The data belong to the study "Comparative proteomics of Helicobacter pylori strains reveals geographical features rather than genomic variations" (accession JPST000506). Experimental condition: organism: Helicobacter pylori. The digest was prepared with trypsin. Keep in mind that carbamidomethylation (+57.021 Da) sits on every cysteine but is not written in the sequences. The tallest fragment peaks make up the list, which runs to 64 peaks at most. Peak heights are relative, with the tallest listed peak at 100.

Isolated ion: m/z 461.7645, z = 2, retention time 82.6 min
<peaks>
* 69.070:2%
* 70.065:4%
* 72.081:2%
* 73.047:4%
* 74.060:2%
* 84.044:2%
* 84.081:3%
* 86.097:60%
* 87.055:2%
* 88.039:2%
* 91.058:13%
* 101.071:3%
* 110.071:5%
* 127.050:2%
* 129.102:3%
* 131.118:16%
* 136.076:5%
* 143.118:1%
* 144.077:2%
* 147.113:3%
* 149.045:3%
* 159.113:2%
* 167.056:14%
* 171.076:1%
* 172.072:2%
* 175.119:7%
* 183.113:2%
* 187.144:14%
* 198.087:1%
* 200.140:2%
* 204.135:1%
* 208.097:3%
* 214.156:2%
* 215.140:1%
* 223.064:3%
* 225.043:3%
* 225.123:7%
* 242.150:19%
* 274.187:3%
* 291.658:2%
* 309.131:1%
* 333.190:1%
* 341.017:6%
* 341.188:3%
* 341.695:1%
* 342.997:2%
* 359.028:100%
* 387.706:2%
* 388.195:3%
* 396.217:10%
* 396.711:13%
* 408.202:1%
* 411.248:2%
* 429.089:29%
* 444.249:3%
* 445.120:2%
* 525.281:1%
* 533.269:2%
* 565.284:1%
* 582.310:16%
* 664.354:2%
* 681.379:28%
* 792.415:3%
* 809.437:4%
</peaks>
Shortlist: {"IQVGNHVR": 0.99}
Mods: none
Monoisotopic mass: 921.5144 Da
Precursor mass error: -0.0 ppm
Cleavages seen: 6 of 7
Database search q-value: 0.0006
Precursor neutral mass: 921.514 Da
Assignments:
72.081	imm. V
84.044	imm. Q-NH3
86.097	imm. L/I
87.055	imm. N
101.071	imm. Q
110.071	imm. H
175.119	y1+
214.156	a2+
225.123	b2-NH3+
242.150	b2+
274.187	y2+
291.658	y5++
309.131	internal-GNH
396.711	y7-NH3++
408.202	internal-VGNH
411.248	y3+
565.284	y5-NH3+
582.310	y5+
664.354	y6-NH3+
681.379	y6+
792.415	y7-NH3+
809.437	y7+